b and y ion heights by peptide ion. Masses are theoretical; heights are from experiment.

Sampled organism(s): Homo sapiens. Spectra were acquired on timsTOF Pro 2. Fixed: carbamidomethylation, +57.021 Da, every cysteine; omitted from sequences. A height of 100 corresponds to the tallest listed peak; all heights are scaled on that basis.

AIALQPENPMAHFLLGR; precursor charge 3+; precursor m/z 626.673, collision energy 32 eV
[
369.250  83.2 = b4
371.722  90.9 = y6++
521.287  60.2 = y9++
578.308  100.0 = y10++
605.377  72.7 = y5
691.356  92.3 = y12++
742.436  49.0 = y6
755.385  23.1 = y13++
813.473  42.7 = y7
944.513  47.6 = y8
1041.566  38.5 = y9
1155.609  35.7 = y10
]

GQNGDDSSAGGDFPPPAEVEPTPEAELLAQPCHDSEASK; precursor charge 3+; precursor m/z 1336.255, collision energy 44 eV
[
521.257  50.0 = y5
579.746  100.0 = y10++
671.806  36.3 = y12++
792.870  95.0 = y14++
946.350  36.9 = b11
1061.377  55.6 = b12
1208.445  41.9 = b13
1400.161  67.5 = y26++
]

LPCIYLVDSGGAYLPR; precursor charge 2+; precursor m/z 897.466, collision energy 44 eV
[
272.172  22.0 = y2
371.175  100.0 = b3
385.256  9.8 = y3
484.259  65.2 = b4
548.319  21.8 = y4
619.356  16.7 = y5
647.322  46.8 = b5
676.378  23.4 = y6
733.399  30.7 = y7
760.406  24.3 = b6
820.431  32.5 = y8
859.475  19.6 = b7
935.458  58.6 = y9
974.502  22.5 = b8
1034.526  55.5 = y10
1147.611  35.0 = y11
1175.577  18.0 = b11
1246.614  12.9 = b12
1310.674  23.4 = y12
1409.677  19.4 = b13
1423.758  17.6 = y13
1522.761  4.9 = b14
1583.789  2.2 = y14
]